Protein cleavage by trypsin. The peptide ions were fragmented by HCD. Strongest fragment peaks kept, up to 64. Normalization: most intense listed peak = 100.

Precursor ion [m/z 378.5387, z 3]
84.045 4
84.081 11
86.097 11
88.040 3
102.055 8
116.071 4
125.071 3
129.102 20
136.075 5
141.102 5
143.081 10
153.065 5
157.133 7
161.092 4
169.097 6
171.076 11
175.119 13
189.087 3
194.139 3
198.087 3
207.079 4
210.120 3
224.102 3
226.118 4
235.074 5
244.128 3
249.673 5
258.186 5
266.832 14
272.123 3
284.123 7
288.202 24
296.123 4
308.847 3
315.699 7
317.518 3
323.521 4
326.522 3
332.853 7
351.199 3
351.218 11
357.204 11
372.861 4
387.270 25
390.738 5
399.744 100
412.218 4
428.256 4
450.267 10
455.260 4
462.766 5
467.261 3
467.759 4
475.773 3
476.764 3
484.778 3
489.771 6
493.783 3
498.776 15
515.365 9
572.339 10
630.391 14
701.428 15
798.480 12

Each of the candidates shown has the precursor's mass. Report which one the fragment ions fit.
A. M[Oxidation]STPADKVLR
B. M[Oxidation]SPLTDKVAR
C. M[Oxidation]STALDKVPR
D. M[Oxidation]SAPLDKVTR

M[Oxidation]STPADKVLR, labeled A. Matched b and y ions stand at 15 for A, 4 for B, 6 for C and 4 for D.

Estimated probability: 99%
Marked peaks: 84.081 is immonium K-17 | 86.097 is immonium L/I | 88.040 is immonium D | 141.102 is internal PA-28 | 161.092 is internal ST-28 | 169.097 is internal PA | 171.076 is b2-64 | 175.119 is y1 | 189.087 is internal ST | 194.139 is y3(2+) | 207.079 is a2 | 235.074 is b2 | 244.128 is internal DK | 249.673 is y4-17(2+) | 258.186 is y4(2+) | 266.832 is y7(3+) | 272.123 is b3-64 | 284.123 is internal PAD | 288.202 is y2 | 315.699 is y5(2+) | 351.218 is y6(2+) | 357.204 is p-64(3+) | 372.861 is p-17(3+) | 387.270 is y3 | 390.738 is y7-18(2+) | 399.744 is y7(2+) | 412.218 is internal PADK | 450.267 is y8(2+) | 484.778 is y9-18(2+) | 493.783 is y9(2+) | 515.365 is y4 | 630.391 is y5 | 701.428 is y6 | 798.480 is y7